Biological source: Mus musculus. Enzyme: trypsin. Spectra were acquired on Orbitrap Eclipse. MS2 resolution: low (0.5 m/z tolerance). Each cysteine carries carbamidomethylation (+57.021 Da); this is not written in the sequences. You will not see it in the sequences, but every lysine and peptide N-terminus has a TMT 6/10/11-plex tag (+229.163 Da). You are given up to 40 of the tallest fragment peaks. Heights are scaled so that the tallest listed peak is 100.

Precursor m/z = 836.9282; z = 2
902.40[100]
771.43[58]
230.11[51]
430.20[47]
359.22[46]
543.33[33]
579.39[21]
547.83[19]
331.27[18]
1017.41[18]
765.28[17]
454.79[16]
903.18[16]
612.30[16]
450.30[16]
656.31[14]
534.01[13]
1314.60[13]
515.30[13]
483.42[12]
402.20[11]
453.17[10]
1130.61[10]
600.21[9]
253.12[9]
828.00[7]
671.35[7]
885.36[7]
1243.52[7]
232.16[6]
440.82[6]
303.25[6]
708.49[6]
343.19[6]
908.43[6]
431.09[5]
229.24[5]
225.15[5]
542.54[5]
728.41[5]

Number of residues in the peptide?
Residue count: 13.

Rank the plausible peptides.
EALIDHGEEFAGR
How sure: 99%
Alternatives: none close

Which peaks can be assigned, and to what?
{"y2": 232.16, "y3": 303.25, "y4": 450.30, "y5": 579.39, "y6": 708.49, "y7": 765.28, "y8": 902.40, "y9": 1017.41, "y10": 1130.61, "y11": 1243.52, "y12": 1314.60, "b1": 359.22, "b2": 430.20, "b3": 543.33, "b4": 656.31, "b5": 771.43, "b6": 908.43, "b6^2+": 454.79, "b7^2+": 483.42, "b8^2+": 547.83, "b9^2+": 612.30, "y8-NH3": 885.36, "a1": 331.27, "a2": 402.20, "a3": 515.30, "precursor-H2O^2+": 828.00, "b2 iso1": 431.09}